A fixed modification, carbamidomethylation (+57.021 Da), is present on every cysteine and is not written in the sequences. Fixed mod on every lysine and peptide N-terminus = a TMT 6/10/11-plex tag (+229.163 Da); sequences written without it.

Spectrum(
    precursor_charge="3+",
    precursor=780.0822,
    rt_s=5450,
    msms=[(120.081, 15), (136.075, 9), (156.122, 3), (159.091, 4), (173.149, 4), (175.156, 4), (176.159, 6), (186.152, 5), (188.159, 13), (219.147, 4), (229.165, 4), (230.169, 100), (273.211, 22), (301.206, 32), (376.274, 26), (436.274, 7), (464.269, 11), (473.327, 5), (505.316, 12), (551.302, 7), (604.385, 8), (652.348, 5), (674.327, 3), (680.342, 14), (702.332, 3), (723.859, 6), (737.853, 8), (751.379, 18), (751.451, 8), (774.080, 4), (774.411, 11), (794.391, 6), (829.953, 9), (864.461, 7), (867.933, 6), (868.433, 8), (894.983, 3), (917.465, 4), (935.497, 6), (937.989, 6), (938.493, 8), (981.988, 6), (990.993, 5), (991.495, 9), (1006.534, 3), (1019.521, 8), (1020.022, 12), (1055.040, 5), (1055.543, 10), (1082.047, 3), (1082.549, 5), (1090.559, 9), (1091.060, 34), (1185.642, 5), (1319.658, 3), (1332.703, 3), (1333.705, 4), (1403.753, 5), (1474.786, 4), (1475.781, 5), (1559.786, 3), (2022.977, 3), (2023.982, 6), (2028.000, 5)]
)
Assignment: unknown
Neutral mass: 2337.225 Da

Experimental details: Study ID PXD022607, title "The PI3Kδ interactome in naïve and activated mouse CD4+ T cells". This sample is of Mus musculus origin. Digestion was done with trypsin. Fragmentation by HCD; spectra measured on Q Exactive Plus.